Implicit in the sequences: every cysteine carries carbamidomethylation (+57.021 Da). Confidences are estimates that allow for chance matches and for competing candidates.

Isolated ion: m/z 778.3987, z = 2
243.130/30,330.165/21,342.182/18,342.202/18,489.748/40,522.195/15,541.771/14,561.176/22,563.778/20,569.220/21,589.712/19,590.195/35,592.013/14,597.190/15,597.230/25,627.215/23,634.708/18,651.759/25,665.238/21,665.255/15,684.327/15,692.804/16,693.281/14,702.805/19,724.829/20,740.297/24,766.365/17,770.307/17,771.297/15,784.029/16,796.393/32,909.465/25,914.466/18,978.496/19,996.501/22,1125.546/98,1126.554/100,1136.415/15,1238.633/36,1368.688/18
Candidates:
* MPIPELDLSELEGL, 0.80
* anything else, 0.20
Observed mass: 1554.783 Da
Marked peaks:
- 330.165: LSE internal
- 342.182: b(3)
- 342.202: LDL internal
- 796.393: b(7)
- 909.465: b(8)
- 978.496: b(9)-H2O
- 996.501: b(9)
- 1125.546: b(10)
- 1126.554: b(10) iso1
- 1238.633: b(11)

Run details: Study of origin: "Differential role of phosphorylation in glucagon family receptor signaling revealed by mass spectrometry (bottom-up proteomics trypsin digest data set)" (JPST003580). The sample was taken from Homo sapiens. The study asks which C-terminal tail residues of glucagon-family class B1 GPCRs (GCGR, GIPR, GLP-1R) become phosphorylated after agonist stimulation. In this bottom-up dataset, HEK293-derived cells transiently expressing FLAG-tagged GCGR or GIPR were stimulated for 10 min with 1 µM native peptide agonist or DMSO vehicle. In a further GCGR experiment, cells were treated with a biotinylated agonist or antagonist and the receptor was enriched on streptavidin. Receptors were immunoprecipitated or enriched and digested with trypsin for phosphopeptide quantification. Sample details: strain: FreeStyle 293-F; material: cells; treatment: vehicle (DMSO); time: 10 min. Proteins were proteolysed with trypsin.